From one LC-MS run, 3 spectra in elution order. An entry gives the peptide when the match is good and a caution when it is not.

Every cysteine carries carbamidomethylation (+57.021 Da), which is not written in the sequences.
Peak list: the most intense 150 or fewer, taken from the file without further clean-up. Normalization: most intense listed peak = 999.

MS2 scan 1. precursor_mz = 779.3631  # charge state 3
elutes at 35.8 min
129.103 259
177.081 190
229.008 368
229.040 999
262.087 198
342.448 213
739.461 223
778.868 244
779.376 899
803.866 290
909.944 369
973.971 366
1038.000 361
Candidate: TCQGAVITGQQCEGTGEEVRR (uncertain, 60%)
Peak assignments: [(262.087, "b2+"), (803.866, "y14++"), (909.944, "y16++"), (973.971, "y18++"), (1038.000, "y19++")]

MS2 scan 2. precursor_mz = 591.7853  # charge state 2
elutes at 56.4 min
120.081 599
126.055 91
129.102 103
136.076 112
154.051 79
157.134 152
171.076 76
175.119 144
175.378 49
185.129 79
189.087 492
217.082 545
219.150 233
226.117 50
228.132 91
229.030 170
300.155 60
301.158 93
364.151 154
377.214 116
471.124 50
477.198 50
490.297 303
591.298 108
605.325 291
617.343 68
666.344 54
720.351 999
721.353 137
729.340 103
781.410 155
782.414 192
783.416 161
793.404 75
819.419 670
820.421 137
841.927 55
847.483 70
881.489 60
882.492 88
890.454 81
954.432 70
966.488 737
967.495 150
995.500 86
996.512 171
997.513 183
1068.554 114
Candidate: SEFVDDITTR (secure, 99%)
Explained intensity: 62%
Cleavages seen: 7 of 9
Peak assignments: [(120.081, "immonium F"), (175.119, "y1+"), (189.087, "a2+"), (217.082, "b2+"), (364.151, "b3+"), (377.214, "y3+"), (477.198, "internal FVDD"), (490.297, "y4+"), (605.325, "y5+"), (720.351, "y6+"), (721.353, "y6+ iso1"), (819.419, "y7+"), (820.421, "y7+ iso1"), (966.488, "y8+"), (967.495, "y8+ iso1")]

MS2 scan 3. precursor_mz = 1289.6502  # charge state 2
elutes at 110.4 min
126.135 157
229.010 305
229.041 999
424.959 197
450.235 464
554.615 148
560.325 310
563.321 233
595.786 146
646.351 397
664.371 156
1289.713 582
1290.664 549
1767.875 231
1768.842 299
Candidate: (pyro)-QPIQITM(ox)PFTDIGTFETVWQVK (uncertain, 60%)
Peak assignments: [(450.235, "b4+"), (560.325, "y4+"), (563.321, "b5+"), (646.351, "b6-H2O+"), (664.371, "b6+"), (1767.875, "y15+")]

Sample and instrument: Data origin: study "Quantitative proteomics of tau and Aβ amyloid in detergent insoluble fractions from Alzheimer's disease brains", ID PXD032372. Biological source: Homo sapiens. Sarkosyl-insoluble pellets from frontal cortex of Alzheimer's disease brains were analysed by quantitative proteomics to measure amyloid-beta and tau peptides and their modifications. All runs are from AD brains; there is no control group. Sample details: material: frontal cortex; clinical group: Alzheimer's disease. The protease here was trypsin. The instrument in this experiment was Orbitrap Eclipse; ions were fragmented by HCD.